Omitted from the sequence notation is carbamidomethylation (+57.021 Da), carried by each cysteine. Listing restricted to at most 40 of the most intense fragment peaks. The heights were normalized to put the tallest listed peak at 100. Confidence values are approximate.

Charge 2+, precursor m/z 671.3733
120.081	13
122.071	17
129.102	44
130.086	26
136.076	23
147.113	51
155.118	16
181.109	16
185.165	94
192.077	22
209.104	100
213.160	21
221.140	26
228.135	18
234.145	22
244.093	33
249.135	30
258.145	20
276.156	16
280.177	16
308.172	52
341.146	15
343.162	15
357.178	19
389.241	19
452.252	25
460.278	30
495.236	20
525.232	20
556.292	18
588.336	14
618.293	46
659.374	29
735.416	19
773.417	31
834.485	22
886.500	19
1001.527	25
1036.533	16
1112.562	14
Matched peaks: 147.11 -> y1 | 276.16 -> y2 | 389.24 -> y3 | 460.28 -> y4 | 588.34 -> y5 | 659.37 -> y6 | 773.42 -> y7 | 886.50 -> y8 | 1001.53 -> y9 | 213.16 -> b2 | 129.10 -> y1-H2O | 130.09 -> y1-NH3 | 258.15 -> y2-H2O | 1112.56 -> y10-NH3 | 556.29 -> y10-H2O^2+ | 185.17 -> a2 | 343.16 -> int VQD | 357.18 -> int QDL
Best candidate: LVQDLNAQALEK (0.99)
Monoisotopic mass: 1340.7300 Da | Bonds covered: 10 of 11 | Taxon: Fusobacterium nucleatum | Residues the ladder does not order: L1-V2

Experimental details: The sample is from Fusobacterium nucleatum subsp. nucleatum ATCC 23726. Digestion enzyme: trypsin. Which instrument and fragmentation? Orbitrap Fusion and HCD.